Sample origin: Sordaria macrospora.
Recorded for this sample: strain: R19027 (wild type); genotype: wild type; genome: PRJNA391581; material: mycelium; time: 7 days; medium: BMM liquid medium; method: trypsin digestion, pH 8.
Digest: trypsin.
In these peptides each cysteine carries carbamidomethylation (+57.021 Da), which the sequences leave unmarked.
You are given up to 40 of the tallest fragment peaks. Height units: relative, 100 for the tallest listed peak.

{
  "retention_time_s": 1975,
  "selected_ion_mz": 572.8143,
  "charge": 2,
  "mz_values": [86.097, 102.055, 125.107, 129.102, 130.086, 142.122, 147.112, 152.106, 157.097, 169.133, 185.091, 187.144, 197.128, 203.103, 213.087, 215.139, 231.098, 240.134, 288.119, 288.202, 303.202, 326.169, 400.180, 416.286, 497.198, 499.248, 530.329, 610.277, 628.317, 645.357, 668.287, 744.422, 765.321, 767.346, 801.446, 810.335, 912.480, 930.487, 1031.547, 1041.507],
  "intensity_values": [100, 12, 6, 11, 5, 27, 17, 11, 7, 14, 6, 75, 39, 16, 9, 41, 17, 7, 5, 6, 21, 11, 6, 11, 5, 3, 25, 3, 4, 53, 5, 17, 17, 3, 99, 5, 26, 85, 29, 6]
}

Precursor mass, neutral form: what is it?
1143.614 Da = 2 × (m/z − 1.00728).

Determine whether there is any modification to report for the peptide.
None.

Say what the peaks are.
86.097 → imm L/I
102.055 → imm E
129.102 → y1-H2O
130.086 → y1-NH3
147.112 → y1
157.097 → int(GV)
187.144 → a2
197.128 → b2-H2O
203.103 → int(TE-CO)
213.087 → int(TE-H2O)
215.139 → b2
231.098 → int(TE)
288.119 → int(TEG)
303.202 → y3
326.169 → b3-H2O
400.180 → int(DNLG)
416.286 → y4
530.329 → y5
645.357 → y6
744.422 → y7
801.446 → y8
912.480 → y9-H2O
930.487 → y9

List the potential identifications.
1. LTEGVDNLGVK [confident]

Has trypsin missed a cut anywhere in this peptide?
No site was missed.

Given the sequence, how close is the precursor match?
Calculated m/z 572.8141 implies an error of +0.4 ppm.

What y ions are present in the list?
y1, y3, y4, y5, y6, y7, y8 and y9.

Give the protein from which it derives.
Protein kinase domain-containing protein (SMACR_07848, A0A8S8ZTK9), residues 278 to 288.